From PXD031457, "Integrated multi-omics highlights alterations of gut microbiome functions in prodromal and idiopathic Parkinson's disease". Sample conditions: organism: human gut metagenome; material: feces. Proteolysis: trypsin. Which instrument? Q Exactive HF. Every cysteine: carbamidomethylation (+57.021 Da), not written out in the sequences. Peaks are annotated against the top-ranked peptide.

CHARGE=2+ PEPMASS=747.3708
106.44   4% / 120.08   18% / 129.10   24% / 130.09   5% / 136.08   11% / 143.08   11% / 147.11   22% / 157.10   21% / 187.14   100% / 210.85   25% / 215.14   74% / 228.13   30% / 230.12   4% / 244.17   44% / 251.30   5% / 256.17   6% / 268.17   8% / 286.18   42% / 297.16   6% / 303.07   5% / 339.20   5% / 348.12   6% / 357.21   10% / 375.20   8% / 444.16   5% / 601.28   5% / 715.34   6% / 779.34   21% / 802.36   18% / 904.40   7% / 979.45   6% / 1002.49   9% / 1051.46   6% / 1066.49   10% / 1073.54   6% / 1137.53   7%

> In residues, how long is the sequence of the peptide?
15 residues.

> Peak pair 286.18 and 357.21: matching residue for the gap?
A residue mass of 71.04, that of alanine (A), matches the observed gap of 71.03.

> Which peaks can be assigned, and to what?
y1-H2O = 129.10 | y1-NH3 = 130.09 | int(AA) = 143.08 | y1 = 147.11 | a2 = 187.14 | b2 = 215.14 | int(AAS) = 230.12 | y2 = 244.17 | int(LAA) = 256.17 | b3-H2O = 268.17 | b3 = 286.18 | b4-H2O = 339.20 | int(M[Oxidation]EA) = 348.12 | b4 = 357.21 | y3 = 375.20 | y7-CH4SO = 715.34 | y7 = 779.34 | y9 = 979.45 | y10-CH4SO = 1002.49 | y10 = 1066.49 | y11 = 1137.53

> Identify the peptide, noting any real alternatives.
{"TLAAASSLGM[Oxidation]EAMPK": "good, 95%"}

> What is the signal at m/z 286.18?
m/z 286.18, ion b3, the first 3 residues (TLA), charge 1+.